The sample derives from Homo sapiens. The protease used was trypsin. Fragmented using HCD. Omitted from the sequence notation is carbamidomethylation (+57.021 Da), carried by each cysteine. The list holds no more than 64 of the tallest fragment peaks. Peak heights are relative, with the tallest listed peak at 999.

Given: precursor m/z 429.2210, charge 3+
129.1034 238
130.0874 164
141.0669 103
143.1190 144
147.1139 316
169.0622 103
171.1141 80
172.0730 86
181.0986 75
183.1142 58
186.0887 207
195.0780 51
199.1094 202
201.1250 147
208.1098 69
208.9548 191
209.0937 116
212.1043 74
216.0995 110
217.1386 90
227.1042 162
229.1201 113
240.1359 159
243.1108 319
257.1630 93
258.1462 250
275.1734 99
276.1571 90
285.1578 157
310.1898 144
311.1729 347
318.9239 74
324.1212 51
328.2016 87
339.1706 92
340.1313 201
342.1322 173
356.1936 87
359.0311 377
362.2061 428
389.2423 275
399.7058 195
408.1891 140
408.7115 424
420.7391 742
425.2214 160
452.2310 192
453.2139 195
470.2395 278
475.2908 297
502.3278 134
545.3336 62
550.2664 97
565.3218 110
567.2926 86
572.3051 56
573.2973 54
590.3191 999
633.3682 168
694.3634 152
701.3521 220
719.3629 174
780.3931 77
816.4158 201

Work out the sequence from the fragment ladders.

The neutral mass calculated from the precursor m/z 429.2210 and charge 3+ is 1284.641 Da.

The y series goes from the C-terminus, and its starting value is water plus a proton (19.018):
y1 147.1139: +128.0961 = K
y2 275.1734: +128.0595 = Q
y3 362.2061: +87.0327 = S
y4 475.2908: +113.0847 = L/I
y5 590.3191: +115.0283 = D
y6 719.3629: +129.0438 = E
y7 816.4158: +97.0529 = P
Last y -> MH+ (whole peptide): 469.23 = a gap, not read here

b-ion series, N-terminus onward, starting at 1.007 (a proton):
b2 186.0887: +185.0814 = a gap consistent with A + N, or G + Q
b3 243.1108: +57.0221 = G
b4 356.1936: +113.0828 = L/I
b5 470.2395: +114.0459 = N
b6 567.2926: +97.0531 = P

The steps fix <gap 185.0814>GLNPEDLSQK, where a mass stands for residues that they leave open. I and L are not distinguished.

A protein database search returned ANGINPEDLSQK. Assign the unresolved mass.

AN accounts for the 185.0814 gap (calc. 185.080).
The whole peptide comes to 1284.631 Da, against 1284.641 measured.

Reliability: 99%
What each peak is: 129.1034 y1-H2O, 130.0874 y1-NH3, 143.1190 int(GI-CO), 147.1139 y1, 169.0622 b2-NH3, 171.1141 int(GI), 172.0730 int(NG), 183.1142 int(LS-H2O), 186.0887 b2, 199.1094 int(PE-CO), 201.1250 int(LS), 209.0937 int(PE-H2O), 212.1043 int(NP), 216.0995 int(SQ), 227.1042 int(PE), 229.1201 int(DL), 243.1108 b3, 257.1630 y2-H2O, 258.1462 y2-NH3, 275.1734 y2, 285.1578 int(NGI), 324.1212 int(PED-H2O), 328.2016 a4, 339.1706 b4-NH3, 342.1322 int(PED), 356.1936 b4, 362.2061 y3, 399.7058 y7-H2O²⁺, 408.7115 y7²⁺, 452.2310 b5-H2O, 453.2139 b5-NH3, 470.2395 b5, 475.2908 y4, 550.2664 b6-NH3, 567.2926 b6, 572.3051 y5-H2O, 573.2973 y5-NH3, 590.3191 y5, 701.3521 y6-H2O, 719.3629 y6, 816.4158 y7